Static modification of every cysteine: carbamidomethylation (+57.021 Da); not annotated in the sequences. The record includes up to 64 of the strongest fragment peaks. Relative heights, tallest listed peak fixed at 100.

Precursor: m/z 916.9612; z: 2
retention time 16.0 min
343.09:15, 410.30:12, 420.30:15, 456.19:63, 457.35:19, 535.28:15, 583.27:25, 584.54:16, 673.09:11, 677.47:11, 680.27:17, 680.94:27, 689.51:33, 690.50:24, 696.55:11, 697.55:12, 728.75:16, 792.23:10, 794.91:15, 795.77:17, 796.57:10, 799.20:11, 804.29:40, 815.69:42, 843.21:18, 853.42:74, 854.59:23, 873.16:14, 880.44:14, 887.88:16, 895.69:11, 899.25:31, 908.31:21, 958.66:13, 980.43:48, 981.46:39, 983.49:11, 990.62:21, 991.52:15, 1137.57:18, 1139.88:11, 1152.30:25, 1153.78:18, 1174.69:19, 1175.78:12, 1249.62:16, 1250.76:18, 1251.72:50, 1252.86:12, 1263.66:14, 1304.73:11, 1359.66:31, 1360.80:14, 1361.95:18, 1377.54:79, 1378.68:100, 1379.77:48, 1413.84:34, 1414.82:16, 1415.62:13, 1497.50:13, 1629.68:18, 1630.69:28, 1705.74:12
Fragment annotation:
m/z 1377.54: y12
m/z 853.42: b9
m/z 456.19: b5
m/z 980.43: y8
m/z 815.69: b15(2+)
m/z 804.29: y15(2+)
m/z 1413.84: b13
m/z 689.51: y12(2+)
m/z 1152.30: y10
m/z 583.27: y5
m/z 854.59: b9 iso1
m/z 990.62: b10
m/z 457.35: b5 iso1
m/z 1629.68: b15
m/z 1250.76: b12
m/z 843.21: y7
m/z 1137.57: b11
m/z 1414.82: b13 iso1
m/z 991.52: b10 iso1
m/z 420.30: y4
m/z 535.28: b6-H2O
m/z 696.55: y6
Interpretation: ILGGDPKGDHFLYTN(+0.98)GK (0.98)
Calculated mass: 1831.9105 Da; Matched intensity: 45%; Bond coverage: 9 of 16; Species: Mus musculus; Measured neutral mass: 1831.908 Da; Order not shown by the fragments: G3-D5, P6-K7, G8-D9, T14-N15, G16-K17

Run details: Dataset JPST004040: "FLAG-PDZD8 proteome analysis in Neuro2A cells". The sample was sourced from Mus musculus. The sample: strain: Neuro2A; material: cells; extract: anti-FLAG immunoprecipitate, SDS-PAGE gel. Digested with trypsin. Fragment spectra were generated by CID and measured on LTQ Orbitrap. Fragment masses are of low resolution, good to about 0.5 m/z.